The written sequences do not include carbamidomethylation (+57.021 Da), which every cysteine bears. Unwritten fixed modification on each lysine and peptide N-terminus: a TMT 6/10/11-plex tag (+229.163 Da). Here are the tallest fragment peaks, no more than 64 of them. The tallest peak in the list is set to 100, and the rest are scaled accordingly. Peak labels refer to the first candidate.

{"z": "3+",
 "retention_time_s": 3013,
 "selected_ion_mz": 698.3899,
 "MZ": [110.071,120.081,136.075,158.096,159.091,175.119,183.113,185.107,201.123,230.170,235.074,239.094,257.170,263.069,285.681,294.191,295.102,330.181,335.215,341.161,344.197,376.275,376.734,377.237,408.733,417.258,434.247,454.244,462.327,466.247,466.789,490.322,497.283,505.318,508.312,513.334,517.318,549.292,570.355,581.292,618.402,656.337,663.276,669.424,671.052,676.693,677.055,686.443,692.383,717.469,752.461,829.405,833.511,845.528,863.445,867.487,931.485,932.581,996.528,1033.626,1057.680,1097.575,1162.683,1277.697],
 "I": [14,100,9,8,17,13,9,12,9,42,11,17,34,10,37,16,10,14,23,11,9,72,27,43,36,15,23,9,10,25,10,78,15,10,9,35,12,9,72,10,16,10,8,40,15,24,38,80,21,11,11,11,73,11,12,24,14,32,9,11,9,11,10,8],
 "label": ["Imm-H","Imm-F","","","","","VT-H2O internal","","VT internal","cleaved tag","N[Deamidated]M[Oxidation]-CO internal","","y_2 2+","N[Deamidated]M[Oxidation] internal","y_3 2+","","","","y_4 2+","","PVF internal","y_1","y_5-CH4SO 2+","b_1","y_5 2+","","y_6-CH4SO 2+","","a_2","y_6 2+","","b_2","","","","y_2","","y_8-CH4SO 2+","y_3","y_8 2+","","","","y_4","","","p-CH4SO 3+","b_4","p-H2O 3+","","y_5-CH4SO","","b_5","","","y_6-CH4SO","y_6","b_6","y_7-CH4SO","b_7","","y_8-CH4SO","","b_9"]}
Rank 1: FIPVFVTEN[Deamidated]M[Oxidation]VGHK [0.99]
Formula: C92[13C]8H155N19[15N]2O25S
Monoisotopic mass: 2092.1433 Da
Mass error: +2.2 ppm
Matched intensity: 76%
Bond coverage: 12 of 13
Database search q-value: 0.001
From protein: Small ribosomal subunit protein uS19 (rpsS, A0A6P1ZCM3)
Residues: 57-70
Species: Oceanidesulfovibrio marinus
Measured neutral mass: 2092.148 Da
Order taken from the database: P3-V4

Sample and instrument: Sample source (organism): Oceanidesulfovibrio marinus. The sample: run type: fraction series; strain: CS1; material: cells. Enzyme: trypsin. The peptide ions were fragmented by HCD; the mass spectrometer was Q Exactive Plus.